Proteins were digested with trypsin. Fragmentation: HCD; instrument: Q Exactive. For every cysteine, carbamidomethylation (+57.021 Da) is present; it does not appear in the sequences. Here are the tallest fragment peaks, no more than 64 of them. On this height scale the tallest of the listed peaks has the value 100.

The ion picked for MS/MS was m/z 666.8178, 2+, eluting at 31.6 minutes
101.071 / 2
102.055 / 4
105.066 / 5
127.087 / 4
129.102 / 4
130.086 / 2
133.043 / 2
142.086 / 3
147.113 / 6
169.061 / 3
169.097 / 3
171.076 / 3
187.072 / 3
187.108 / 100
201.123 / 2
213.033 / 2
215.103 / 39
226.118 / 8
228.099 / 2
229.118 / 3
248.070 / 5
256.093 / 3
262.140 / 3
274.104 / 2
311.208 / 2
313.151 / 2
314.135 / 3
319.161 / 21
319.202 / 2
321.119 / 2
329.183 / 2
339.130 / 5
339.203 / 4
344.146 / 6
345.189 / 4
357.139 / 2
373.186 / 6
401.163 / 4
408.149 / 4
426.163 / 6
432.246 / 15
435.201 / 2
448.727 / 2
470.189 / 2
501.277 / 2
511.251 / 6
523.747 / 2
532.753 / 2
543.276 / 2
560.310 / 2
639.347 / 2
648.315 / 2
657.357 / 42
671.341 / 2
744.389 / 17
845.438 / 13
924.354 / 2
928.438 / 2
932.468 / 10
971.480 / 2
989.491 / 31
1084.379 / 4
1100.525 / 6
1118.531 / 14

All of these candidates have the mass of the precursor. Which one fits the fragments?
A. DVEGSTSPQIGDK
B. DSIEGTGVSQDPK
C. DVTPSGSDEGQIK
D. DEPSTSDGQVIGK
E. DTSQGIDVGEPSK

The answer is A. Count the b and y ions that match: 15 for A, 1 for B, 3 for C, 1 for D and 1 for E.

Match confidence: 0.99
Identified fragments: a2 187.11, y6 657.36, b2 215.10, y10 989.49, y3 319.16, y7 744.39, y4 432.25, y11 1118.53, y8 845.44, y9 932.47, internal PQ 226.12, y11-H2O 1100.53, b3 344.15, y1 147.11, internal PQIGD 511.25, y1-H2O 129.10, internal PQI 339.20, immonium E 102.06, b4 401.16, internal EGS-H2O 256.09, internal EG 187.07, internal EG-H2O 169.06, y2 262.14, internal VE 229.12, internal EGS 274.10, y6++ 329.18, y1-NH3 130.09, y10-H2O 971.48, y6-H2O 639.35, internal VE-CO 201.12, y5-NH3 543.28, internal SPQ 313.15, immonium Q 101.07, y5 560.31, b5-H2O 470.19